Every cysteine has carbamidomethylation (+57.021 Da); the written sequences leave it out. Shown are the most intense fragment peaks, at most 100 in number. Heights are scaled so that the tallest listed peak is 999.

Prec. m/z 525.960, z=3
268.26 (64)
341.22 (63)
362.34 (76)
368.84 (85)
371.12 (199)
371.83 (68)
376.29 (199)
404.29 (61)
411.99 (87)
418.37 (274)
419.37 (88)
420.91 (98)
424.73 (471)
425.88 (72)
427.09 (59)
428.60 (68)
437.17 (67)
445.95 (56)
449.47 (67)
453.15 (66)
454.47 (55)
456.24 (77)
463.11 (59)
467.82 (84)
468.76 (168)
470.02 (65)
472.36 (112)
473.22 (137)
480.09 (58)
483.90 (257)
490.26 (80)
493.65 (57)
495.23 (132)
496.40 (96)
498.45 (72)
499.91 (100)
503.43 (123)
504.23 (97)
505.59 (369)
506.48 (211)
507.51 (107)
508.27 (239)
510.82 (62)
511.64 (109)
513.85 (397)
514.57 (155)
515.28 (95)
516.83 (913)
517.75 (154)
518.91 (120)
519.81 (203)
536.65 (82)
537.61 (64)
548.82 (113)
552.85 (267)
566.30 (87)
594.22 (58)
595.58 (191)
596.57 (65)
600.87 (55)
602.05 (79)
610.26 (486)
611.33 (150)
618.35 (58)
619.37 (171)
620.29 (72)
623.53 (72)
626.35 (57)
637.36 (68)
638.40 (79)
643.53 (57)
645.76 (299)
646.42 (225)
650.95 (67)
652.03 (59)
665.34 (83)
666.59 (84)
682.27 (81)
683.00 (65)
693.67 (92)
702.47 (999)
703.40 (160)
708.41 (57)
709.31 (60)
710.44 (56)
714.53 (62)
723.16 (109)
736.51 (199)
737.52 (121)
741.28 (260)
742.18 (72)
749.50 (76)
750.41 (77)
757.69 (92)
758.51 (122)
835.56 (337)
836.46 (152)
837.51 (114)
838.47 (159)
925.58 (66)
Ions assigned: 376.29 y3 +SNR, 610.26 y5 +SF, 741.28 y6 +M, 420.91 y7(2+) +V, 456.24 y8(2+) +A, 618.35 y12(2+), 341.22 b3 +VLK, 495.23 b5 +PG, 665.34 b7 +GI, 736.51 b8 +A, 368.84 b8(2+), 835.56 b9 +V, 418.37 b9(2+), 483.90 b10(2+) +M, 600.87 b12(2+) +SF, 611.33 y5 13C, 737.52 b8 13C, 742.18 y6 13C, 836.46 b9 13C
What it could be: {"VLKPGGIAVMSFSNR": 0.99}
Elemental formula: C70H118N20O19S | Backbone bonds with an ion: 7 of 14 | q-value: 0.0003 | Protein's organism: Ceratopteris richardii | Order taken from the database: V1-K3, P4-G5, G6-I7, S11-F12, S13-R15

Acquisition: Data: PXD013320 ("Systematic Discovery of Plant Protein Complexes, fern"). In terms of species, the sample is from Ceratopteris richardii. Experimental condition: run type: fraction series; material: frond extract; extract: native extract, size exclusion chromatography. Protease for the digest: trypsin. The instrument used was Orbitrap Fusion. Low-resolution MS/MS; allow 0.5 m/z on fragment masses.